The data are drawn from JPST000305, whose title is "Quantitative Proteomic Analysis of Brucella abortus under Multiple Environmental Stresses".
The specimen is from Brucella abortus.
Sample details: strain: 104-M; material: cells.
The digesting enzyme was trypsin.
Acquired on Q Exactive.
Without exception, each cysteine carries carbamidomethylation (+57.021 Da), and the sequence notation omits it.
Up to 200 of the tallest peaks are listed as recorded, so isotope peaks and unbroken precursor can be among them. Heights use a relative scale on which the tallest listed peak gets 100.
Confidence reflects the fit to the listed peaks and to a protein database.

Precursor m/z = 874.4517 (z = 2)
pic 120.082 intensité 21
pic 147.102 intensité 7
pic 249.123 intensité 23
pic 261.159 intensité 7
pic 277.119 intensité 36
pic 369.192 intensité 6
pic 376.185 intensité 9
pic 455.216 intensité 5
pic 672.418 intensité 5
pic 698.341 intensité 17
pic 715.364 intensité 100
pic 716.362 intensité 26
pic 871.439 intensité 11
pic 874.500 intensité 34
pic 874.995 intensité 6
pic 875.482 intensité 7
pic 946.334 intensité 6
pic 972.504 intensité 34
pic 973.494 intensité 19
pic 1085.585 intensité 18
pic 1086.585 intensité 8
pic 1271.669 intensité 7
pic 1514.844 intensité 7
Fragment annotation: imm. F (120.082), a2 (249.123), y2 (261.159), b2 (277.119), y3 (376.185), PLED internal (455.216), y6-NH3 (698.341), y6 (715.364), y6 isotope (716.362), y9 (972.504), y10 (1085.585), y10 isotope (1086.585), y11 (1271.669)
Candidate: FELSWLTGVPLEDNK (99%)
Mods: none; Formula: C81H122N18O25; Theoretical neutral mass: 1746.8829 Da; Precursor mass error: +3.4 ppm; Share of listed intensity explained: 74%; Backbone bonds with an ion: 7 of 14; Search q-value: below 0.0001; Protein match: pyridoxal kinase (BruAb1_1809, Q57B60); Position in protein: 158-172; Order not fixed by the main ion series: F1-E2, L3-S4, T7-V9, P10-E12, N14-K15